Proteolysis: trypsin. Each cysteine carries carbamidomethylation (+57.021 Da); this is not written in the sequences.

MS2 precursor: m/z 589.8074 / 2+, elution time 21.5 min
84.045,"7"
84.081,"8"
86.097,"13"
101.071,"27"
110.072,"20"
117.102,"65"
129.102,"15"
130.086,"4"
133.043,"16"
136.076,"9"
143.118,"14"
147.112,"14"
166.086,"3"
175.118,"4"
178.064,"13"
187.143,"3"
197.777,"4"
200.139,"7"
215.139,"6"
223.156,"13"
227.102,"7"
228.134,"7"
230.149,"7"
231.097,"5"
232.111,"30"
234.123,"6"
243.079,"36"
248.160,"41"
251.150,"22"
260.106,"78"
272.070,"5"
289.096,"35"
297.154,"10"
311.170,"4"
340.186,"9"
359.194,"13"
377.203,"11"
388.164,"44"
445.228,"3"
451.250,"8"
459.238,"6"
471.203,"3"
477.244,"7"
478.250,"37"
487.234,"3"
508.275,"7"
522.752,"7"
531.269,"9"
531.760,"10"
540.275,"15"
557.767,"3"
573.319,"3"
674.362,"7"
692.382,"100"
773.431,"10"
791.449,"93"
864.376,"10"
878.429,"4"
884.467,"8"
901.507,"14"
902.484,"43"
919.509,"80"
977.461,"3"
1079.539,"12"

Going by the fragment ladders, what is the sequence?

The precursor at m/z 589.8074, charge 2+, has a neutral mass of 1177.600 Da.

y ions read from the C-terminal end; the starting point is water plus a proton (19.018):
y1 147.112: +128.094 = K
y2 248.160: +101.048 = T
y3 377.203: +129.043 = E
y4 478.250: +101.047 = T
y6 692.382: +214.132 = a mass that would fit L/I + T
y7 791.449: +99.067 = V
y8 919.509: +128.060 = Q
y9 1079.539: +160.030 = C(+57.02)
The gap from the last y ion to the whole peptide (MH+) is 99.07, which corresponds to V

b ions read from the N-terminal end; the starting point is a proton (1.007):
b2 260.106: +259.099 = a mass that would fit C(+57.02) + V, or M + Q
b3 388.164: +128.058 = Q
b4 487.234: +99.070 = V

These singly charged ions give only part of the sequence: VCQV[gap 214.132]TETK.

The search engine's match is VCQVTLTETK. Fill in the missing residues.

214.132 Da is TL, whose residues add up to 214.132.
The peptide's calculated mass is 1177.601 Da.

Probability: 99%
Assigned peaks: 84.045 -> imm(E-H2O) | 84.081 -> imm(K-NH3) | 86.097 -> imm(L/I) | 101.071 -> imm(Q) | 129.102 -> y1-H2O+ | 130.086 -> y1-NH3+ | 133.043 -> imm(C(cam)) | 147.112 -> y1+ | 187.143 -> int. TL-CO | 200.139 -> int. QV-CO | 215.139 -> int. TL | 228.134 -> int. QV | 230.149 -> y2-H2O+ | 231.097 -> int. TE | 232.111 -> a2+ | 248.160 -> y2+ | 260.106 -> b2+ | 289.096 -> int. CQ | 359.194 -> y3-H2O+ | 377.203 -> y3+ | 388.164 -> b3+ | 445.228 -> int. TLTE | 451.250 -> y8-H2O++ | 459.238 -> a4+ | 478.250 -> y4+ | 487.234 -> b4+ | 531.269 -> y9-H2O++ | 531.760 -> y9-NH3++ | 540.275 -> y9++ | 573.319 -> y5-H2O+ | 692.382 -> y6+ | 791.449 -> y7+ | 902.484 -> y8-NH3+ | 919.509 -> y8+ | 1079.539 -> y9+